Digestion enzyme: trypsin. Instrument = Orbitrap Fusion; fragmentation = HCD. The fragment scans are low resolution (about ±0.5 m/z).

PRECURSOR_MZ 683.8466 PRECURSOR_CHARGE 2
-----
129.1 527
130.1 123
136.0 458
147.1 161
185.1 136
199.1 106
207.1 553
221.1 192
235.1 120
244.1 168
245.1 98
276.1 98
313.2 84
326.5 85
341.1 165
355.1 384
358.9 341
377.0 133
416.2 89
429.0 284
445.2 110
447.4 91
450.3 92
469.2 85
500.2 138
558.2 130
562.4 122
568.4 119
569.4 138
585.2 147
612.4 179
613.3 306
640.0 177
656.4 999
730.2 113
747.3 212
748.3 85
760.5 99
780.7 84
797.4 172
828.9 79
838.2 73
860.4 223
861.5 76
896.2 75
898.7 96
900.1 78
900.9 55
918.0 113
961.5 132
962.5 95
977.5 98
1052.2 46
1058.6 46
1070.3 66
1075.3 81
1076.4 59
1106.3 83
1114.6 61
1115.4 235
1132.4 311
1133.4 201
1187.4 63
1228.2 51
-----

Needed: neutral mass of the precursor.
Applying (m/z − 1.00728) × 2 yields 1365.679 Da.

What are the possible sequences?
  AYGNTIQELTEK (almost certain)

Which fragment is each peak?
y(1)-H2O (129.1); immonium Y (136.0); y(1) (147.1); a(2) (207.1); b(2) (235.1); y(2) (276.1); y(3) (377.0); y(6) (747.3); y(7) (860.4); y(7) isotope (861.5); y(8) (961.5); y(8) isotope (962.5); y(10)-H2O (1114.6); y(10) (1132.4); y(10) isotope (1133.4)

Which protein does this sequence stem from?
Uncharacterized protein LOC108707872 (LOC108707872, A0A8J0UC80), residues 4790 to 4801; the same sequence is also encoded elsewhere (other genes: 1).

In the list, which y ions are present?
y1, y2, y3, y6, y7, y8 and y10.

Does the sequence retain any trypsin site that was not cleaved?
None present.

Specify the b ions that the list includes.
b2.